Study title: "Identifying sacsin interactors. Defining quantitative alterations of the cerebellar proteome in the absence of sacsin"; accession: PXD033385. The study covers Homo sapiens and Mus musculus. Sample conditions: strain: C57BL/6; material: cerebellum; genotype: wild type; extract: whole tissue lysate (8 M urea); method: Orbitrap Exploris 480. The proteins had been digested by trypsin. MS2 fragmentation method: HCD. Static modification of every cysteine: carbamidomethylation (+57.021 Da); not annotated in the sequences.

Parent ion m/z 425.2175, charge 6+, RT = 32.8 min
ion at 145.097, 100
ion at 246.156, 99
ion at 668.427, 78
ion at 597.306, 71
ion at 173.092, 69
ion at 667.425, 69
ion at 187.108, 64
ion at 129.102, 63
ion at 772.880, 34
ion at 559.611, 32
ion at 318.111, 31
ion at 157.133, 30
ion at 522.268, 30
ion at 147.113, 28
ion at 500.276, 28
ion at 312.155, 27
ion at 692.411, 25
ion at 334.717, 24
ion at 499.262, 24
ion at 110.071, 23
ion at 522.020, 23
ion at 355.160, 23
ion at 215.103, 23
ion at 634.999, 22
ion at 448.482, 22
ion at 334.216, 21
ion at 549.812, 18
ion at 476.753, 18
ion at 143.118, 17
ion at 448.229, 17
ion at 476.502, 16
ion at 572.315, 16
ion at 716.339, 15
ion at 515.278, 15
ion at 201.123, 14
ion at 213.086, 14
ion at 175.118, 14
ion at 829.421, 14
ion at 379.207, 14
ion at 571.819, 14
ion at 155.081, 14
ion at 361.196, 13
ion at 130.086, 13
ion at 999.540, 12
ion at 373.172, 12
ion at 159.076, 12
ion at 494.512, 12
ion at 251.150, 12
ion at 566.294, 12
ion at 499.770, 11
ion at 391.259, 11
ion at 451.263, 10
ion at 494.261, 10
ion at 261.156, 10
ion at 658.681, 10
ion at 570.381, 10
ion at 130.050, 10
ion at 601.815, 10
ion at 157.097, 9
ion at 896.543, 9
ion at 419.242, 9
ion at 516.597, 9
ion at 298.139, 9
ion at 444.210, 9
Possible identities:
1) DVTGAEALLERHQEHRTEIDAR	firm
PTMs: none; Elemental formula: C105H172N36O38; Calculated mass: 2545.2633 Da; Mass error: -0.8 ppm; Share of listed intensity explained: 28%; Bond coverage: 11 of 21; Stretches of unproven order: D1-V2, T3-G4, R11-E14, H15-D20
What each peak is: immonium H at 110.071, y1 at 175.118, a2 at 187.108, b2 at 215.103, y2 at 246.156, b3-H2O at 298.139, b4-H2O at 355.160, b4 at 373.172, b5 at 444.210, y8²⁺ at 499.262, y12³⁺ at 516.597, y13³⁺ at 559.611, y14³⁺ at 597.306, y15³⁺ at 634.999, y16³⁺ at 658.681